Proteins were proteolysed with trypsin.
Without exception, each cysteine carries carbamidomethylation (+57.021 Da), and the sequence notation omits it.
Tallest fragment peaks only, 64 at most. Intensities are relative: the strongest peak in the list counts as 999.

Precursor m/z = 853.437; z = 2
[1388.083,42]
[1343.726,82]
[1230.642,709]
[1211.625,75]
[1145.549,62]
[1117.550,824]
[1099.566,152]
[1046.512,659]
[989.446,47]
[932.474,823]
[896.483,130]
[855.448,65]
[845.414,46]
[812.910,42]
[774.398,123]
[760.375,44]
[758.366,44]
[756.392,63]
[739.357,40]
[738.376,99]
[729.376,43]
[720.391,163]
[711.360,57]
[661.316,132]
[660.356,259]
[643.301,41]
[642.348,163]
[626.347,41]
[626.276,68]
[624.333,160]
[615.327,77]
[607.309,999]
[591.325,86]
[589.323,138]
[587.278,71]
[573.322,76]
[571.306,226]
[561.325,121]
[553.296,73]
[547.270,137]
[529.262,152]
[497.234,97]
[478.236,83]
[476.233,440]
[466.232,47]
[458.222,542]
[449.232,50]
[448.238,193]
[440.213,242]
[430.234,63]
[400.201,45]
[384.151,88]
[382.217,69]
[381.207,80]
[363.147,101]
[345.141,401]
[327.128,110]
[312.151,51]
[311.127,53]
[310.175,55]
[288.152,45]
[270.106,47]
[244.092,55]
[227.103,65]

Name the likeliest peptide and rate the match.
* SSSTIIANPDIPEAYK: very strong, 99%

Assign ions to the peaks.
y(5) (607.309), y(10) (1117.550), y(8) (932.474), y(11) (1230.642), y(9) (1046.512), b(5)-H2O (458.222), b(5) (476.233), b(4)-H2O (345.141), b(7) (660.356), internal NPDI (440.213), b(6)-H2O (571.306), a(5) (448.238), b(7)-H2O (642.348), y(6) (720.391), b(11) (1099.566), b(6) (589.323), b(8) (774.398), a(6) (561.325), internal NPD (327.128), b(4) (363.147), y(12) (1343.726), y(3) (381.207), internal PE (227.103), b(8)-H2O (756.392), y(2) (310.175), b(3)-H2O (244.092)

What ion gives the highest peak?
m/z 607.309, ion y(5), the last 5 residues (PEAYK), charge 1+.